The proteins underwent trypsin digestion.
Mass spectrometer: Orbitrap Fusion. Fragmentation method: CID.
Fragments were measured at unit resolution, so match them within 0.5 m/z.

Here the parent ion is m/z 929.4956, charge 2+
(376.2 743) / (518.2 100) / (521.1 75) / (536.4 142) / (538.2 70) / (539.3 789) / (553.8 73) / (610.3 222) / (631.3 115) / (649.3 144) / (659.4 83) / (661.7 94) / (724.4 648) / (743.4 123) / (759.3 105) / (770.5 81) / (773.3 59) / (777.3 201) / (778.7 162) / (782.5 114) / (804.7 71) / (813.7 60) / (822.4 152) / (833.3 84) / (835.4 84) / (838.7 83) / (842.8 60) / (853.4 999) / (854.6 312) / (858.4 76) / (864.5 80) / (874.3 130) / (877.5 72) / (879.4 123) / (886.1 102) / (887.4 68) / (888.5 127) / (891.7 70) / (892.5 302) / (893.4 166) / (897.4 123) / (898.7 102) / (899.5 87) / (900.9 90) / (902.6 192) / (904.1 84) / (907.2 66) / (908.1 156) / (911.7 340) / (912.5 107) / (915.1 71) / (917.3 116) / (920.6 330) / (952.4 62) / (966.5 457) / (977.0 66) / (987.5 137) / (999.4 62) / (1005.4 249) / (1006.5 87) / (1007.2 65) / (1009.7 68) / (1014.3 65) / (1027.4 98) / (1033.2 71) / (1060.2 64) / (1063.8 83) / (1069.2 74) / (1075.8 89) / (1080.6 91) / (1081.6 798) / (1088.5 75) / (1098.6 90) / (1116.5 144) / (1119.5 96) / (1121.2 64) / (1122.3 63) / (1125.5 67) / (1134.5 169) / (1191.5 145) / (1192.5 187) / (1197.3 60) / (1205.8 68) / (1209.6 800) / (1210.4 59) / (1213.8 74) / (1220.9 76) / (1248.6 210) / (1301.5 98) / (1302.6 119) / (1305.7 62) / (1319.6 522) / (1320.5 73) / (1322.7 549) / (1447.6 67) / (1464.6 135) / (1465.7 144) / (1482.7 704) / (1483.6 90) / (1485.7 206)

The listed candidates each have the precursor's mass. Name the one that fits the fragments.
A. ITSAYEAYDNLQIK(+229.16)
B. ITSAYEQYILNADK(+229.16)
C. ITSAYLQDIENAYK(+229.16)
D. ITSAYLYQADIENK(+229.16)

C, sequence ITSAYLQDIENAYK(+229.16). Matching the b and y ions to the spectrum gives 12 for A, 11 for B, 23 for C and 11 for D.

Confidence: 99%
Peak identities:
376.2,y(1)
539.3,y(2)
610.3,y(3)
724.4,y(4)
853.4,y(5)
966.5,y(6)
1081.6,y(7)
1209.6,y(8)
1322.7,y(9)
1485.7,y(10)
743.4,y(10)^2+
822.4,y(12)^2+
536.4,b(5)
649.3,b(6)
777.3,b(7)
892.5,b(8)
1005.4,b(9)
1134.5,b(10)
1248.6,b(11)
1319.6,b(12)
1482.7,b(13)
835.4,y(5)-18
1305.7,y(9)-17
518.2,b(5)-18
631.3,b(6)-18
759.3,b(7)-18
874.3,b(8)-18
987.5,b(9)-18
1116.5,b(10)-18
1301.5,b(12)-18
1302.6,b(12)-17
1464.6,b(13)-18
1465.7,b(13)-17
920.6,parent-18^2+
854.6,y(5) M+1
893.4,b(8) M+1
1006.5,b(9) M+1
1210.4,y(8) M+1
1320.5,b(12) M+1
1483.6,b(13) M+1